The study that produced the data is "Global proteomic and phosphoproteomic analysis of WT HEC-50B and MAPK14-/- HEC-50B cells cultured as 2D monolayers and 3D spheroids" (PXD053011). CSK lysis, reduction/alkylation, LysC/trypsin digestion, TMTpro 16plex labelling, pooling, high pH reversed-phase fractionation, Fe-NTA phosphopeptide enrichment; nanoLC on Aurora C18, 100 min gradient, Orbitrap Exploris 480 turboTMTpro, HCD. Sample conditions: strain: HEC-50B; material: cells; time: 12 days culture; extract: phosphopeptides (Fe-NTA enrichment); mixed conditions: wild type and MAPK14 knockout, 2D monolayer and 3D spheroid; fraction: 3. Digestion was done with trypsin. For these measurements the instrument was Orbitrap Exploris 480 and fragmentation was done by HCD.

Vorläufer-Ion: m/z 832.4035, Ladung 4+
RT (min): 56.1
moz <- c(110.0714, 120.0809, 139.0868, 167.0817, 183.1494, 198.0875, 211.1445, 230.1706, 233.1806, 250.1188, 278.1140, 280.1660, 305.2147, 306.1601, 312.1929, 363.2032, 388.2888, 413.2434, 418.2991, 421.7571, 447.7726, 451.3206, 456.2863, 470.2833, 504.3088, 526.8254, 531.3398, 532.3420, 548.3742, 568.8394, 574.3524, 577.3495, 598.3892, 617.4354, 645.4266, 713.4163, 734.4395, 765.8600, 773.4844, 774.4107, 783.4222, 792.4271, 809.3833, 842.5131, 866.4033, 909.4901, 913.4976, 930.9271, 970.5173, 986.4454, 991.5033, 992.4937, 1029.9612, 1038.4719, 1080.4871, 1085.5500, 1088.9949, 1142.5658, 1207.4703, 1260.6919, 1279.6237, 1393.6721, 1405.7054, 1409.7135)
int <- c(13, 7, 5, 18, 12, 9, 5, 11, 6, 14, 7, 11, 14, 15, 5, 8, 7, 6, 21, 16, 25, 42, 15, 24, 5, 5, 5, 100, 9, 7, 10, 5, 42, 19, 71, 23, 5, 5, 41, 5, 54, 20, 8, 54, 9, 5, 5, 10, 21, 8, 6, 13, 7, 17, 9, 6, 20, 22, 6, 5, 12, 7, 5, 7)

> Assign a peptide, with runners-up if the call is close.
(tmtpro)-LNIQS(ph)PLTSQENSHNHGDGAEDFK(tmtpro)
Match probability: 99%

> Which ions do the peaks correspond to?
[(110.0714, "imm. H"), (120.0809, "imm. F"), (183.1494, "int PL-28"), (211.1445, "int PL"), (305.2147, "intact tag"), (312.1929, "int PLT"), (418.2991, "b1"), (451.3206, "y1"), (532.3420, "b2"), (598.3892, "y2"), (617.4354, "a3"), (645.4266, "b3"), (713.4163, "y3"), (765.8600, "y11^2+"), (773.4844, "b4"), (809.3833, "y12^2+"), (842.5131, "b5-98"), (866.4033, "y13^2+"), (913.4976, "y5"), (930.9271, "y14^2+"), (970.5173, "y6"), (986.4454, "y15-17^2+"), (1029.9612, "y16-17^2+"), (1038.4719, "y16^2+"), (1080.4871, "y17-17^2+"), (1085.5500, "y7"), (1088.9949, "y17^2+"), (1142.5658, "y8"), (1279.6237, "y9"), (1393.6721, "y10")]

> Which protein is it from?
Paired amphipathic helix protein Sin3b (SIN3B, O75182), residues 118 to 141.

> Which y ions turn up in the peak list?
y1, y2, y3, y5, y6, y7, y8, y9, y10, y11, y12, y13, y14, y16 and y17.

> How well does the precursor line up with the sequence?
That is an error of -0.4 ppm, since the calculated m/z is 832.4038.

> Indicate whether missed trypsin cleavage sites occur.
No missed cleavages.